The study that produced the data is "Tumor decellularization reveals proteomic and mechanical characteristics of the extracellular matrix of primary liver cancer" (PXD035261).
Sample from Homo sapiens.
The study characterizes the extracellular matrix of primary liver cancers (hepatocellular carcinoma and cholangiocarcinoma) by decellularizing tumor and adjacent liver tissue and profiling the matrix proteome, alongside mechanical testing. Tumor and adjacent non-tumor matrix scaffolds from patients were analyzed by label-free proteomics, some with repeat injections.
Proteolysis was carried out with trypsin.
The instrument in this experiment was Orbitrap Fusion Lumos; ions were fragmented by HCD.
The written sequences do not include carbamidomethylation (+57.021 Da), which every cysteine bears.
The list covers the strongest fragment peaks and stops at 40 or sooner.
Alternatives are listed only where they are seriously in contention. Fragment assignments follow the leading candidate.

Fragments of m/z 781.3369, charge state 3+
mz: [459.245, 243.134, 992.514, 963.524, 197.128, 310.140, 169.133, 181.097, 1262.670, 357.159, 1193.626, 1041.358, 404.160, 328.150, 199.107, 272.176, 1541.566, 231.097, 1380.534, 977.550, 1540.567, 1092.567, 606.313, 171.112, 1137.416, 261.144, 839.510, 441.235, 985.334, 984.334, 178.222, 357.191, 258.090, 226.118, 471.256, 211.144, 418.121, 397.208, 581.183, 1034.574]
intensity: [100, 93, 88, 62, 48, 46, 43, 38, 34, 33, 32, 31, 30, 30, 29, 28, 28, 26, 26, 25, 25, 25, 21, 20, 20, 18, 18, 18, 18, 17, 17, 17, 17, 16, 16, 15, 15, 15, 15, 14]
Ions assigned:
459.245 y4
243.134 y2-H2O
310.140 PTE-H2O internal
357.159 CPV internal
1041.358 b8
404.160 b3
328.150 PTE internal
1541.566 b12 M+1
1380.534 b11
1540.567 b12
606.313 y5
261.144 y2
441.235 y4-H2O
985.334 b7 M+1
984.334 b7
226.118 b2-H2O
418.121 CPC internal
397.208 GPLE internal
581.183 PCCY internal
Candidate peptides:
1) DKCPCCYGPLECPVFPTEL (confidence 90%)
Modifications: only the fixed ones | Formula: C101H152N24O32S4 | Precursor error: +0.1 ppm | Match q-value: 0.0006 | Protein match: Collagen alpha-3(VI) chain (COL6A3, P12111) | Residues: 2385-2403 | Species: Homo sapiens | Order taken from the database: D1-C3, P4-Y7, P9-E11, P13-V14, P16-T17, E18-L19